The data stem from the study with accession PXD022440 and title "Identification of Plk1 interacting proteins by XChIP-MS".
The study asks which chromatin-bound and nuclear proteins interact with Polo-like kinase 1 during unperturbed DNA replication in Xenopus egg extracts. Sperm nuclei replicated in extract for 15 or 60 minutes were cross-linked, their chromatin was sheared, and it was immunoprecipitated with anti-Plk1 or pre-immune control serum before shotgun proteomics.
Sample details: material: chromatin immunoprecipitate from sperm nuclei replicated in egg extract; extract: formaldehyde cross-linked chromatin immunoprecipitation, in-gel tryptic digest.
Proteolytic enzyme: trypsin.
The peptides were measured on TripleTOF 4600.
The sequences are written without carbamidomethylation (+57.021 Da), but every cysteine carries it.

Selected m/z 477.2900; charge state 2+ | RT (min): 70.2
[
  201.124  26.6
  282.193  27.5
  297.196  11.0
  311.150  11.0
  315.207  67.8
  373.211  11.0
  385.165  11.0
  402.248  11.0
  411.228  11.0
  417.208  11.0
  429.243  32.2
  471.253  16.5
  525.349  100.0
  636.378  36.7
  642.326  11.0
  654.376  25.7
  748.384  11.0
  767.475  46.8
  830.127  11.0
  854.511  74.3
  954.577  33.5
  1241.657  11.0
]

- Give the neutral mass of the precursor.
  952.565 Da, which is the difference m/z − 1.00728 multiplied by 2.

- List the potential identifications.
  VSLEPLPAK
Confidence in the match: very high, 99%

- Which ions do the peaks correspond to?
  201.124 -> y2-17; 297.196 -> y3-18; 315.207 -> y3; 411.228 -> b4-18; 429.243 -> b4; 525.349 -> y5; 636.378 -> y6-18; 654.376 -> y6; 767.475 -> y7; 854.511 -> y8

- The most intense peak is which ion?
  That's y5 at m/z 525.349, in other words the last 5 residues (PLPAK), charge 1+.

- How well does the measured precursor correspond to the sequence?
  Error in ppm: +6.4 (calculated m/z 477.2869).

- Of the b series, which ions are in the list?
  b4.